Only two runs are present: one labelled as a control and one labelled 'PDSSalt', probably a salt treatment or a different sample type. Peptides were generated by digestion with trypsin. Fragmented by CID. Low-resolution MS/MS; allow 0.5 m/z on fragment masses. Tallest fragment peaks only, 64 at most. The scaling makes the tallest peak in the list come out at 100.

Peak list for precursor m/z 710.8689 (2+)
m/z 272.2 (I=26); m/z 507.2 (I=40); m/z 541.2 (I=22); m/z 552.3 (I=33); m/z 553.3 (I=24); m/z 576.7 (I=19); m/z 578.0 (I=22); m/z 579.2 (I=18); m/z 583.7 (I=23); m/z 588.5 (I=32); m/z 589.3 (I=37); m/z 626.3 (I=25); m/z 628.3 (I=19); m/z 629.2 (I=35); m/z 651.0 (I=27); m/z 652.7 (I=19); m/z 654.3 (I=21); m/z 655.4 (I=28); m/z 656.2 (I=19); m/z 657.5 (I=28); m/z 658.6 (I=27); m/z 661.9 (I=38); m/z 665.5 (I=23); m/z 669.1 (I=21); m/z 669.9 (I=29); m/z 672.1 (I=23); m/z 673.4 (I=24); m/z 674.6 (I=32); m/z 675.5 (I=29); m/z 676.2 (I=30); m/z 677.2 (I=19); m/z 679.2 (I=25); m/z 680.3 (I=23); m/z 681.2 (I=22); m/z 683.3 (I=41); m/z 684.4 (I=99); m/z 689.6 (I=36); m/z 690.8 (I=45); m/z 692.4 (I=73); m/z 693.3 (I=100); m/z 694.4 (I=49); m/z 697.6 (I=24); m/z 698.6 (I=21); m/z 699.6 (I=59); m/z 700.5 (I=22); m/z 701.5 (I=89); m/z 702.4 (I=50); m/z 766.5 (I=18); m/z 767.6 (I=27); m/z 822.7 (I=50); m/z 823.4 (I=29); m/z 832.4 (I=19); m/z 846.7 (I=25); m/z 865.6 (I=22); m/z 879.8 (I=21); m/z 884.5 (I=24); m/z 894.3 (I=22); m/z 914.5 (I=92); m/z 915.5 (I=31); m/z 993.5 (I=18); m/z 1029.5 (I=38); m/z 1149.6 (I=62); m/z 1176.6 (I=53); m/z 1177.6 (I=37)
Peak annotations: y2 +PR = 272.2 | y5 +FGI = 589.3 | y8 +PLD = 914.5 | y9 +D = 1029.5 | y10 +F = 1176.6 | b4 = 507.2 | b7 +PLD = 832.4 | b10 +FGI = 1149.6 | y8 M+1 = 915.5 | y10 M+1 = 1177.6
Likeliest peptide: MLFDPLDFGIPR
Match probability: 0.90
PTMs: none
Molecular formula: C67H101N15O17S
Precursor error: +0.8 ppm
Measured neutral mass: 1419.723 Da